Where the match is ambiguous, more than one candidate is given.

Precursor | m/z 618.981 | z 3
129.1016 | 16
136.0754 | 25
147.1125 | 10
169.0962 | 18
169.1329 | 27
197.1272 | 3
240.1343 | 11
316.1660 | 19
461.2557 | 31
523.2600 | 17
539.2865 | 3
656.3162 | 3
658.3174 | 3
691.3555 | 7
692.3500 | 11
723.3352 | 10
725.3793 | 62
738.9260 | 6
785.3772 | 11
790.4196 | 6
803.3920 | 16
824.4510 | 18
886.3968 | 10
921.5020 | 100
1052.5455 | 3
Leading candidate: GTVETPAFMPVGTYGTVK
Match confidence: 90%
Also possible: none
Mods: none
Calculated monoisotopic mass: 1853.9233 Da
Explained intensity: 84%
Backbone bonds with an ion: 6 of 17
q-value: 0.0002
Source protein: Queuine tRNA-ribosyltransferase (tgt, Q88PL7)
Residues: 22-39
Organism: Pseudomonas putida
Neutral mass: 1853.921 Da
Order not shown by the fragments: G1-A7, G12-V17
Fragment matches:
* 129.10 = y1-H2O
* 136.08 = immonium Y
* 147.11 = y1
* 169.10 = internal PA
* 169.13 = internal PV-CO
* 197.13 = internal PV
* 240.13 = b3-H2O
* 316.17 = internal PAF
* 461.26 = y9++
* 656.32 = b7
* 725.38 = y7
* 785.38 = b8-H2O
* 803.39 = b8
* 824.45 = y8
* 921.50 = y9
* 1052.55 = y10

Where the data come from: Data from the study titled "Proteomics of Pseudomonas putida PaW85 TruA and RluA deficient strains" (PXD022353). The sample was sourced from Pseudomonas putida KT2440. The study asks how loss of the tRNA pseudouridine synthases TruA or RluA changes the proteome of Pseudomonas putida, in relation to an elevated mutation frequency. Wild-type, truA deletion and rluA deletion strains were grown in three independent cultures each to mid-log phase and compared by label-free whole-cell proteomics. The sample: strain: PaW85 (KT2440 isogenic); material: whole cells; genotype: rluA deletion; medium: M9 glucose + casamino acids; time: mid-log phase. The proteins were cleaved with trypsin. Data were collected on LTQ Orbitrap XL.